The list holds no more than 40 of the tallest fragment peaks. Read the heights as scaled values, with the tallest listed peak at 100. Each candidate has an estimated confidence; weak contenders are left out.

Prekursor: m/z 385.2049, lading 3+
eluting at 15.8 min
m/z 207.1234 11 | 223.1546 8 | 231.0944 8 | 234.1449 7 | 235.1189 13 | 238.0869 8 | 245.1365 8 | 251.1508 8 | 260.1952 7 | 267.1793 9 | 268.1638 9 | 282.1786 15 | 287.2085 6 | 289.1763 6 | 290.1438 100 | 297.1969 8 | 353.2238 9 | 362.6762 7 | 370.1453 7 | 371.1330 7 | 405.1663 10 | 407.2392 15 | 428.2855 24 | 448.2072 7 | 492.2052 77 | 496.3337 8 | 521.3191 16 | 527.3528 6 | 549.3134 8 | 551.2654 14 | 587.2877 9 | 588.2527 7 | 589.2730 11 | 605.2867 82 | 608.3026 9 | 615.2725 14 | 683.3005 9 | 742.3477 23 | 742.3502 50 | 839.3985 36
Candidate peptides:
#1 SKVPHLSDDR (99%)
Modified residues: none; Calculated mass: 1152.5887 Da; Mass error: +3.6 ppm; Bonds covered: 6 of 9; Observed mass: 1152.593 Da; Stretches of unproven order: S1-V3, D9-R10
Peak annotations:
internal-PH-CO 207.1234
internal-HL-CO 223.1546
internal-PH 235.1189
internal-HL 251.1508
a3 287.2085
y2 290.1438
b3-H2O 297.1969
y6-H2O²⁺ 362.6762
y3 405.1663
y4 492.2052
a5 521.3191
b5 549.3134
y5-NH3 588.2527
y5 605.2867
y6 742.3477
y7 839.3985

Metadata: The analysed material came from Caulobacter vibrioides NA1000. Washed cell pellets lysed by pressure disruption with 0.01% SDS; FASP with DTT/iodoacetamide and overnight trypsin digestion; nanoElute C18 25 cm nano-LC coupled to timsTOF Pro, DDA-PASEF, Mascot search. Sample details: strain: NA1000; material: whole cells. The proteins were cleaved with trypsin. Spectra from timsTOF Pro.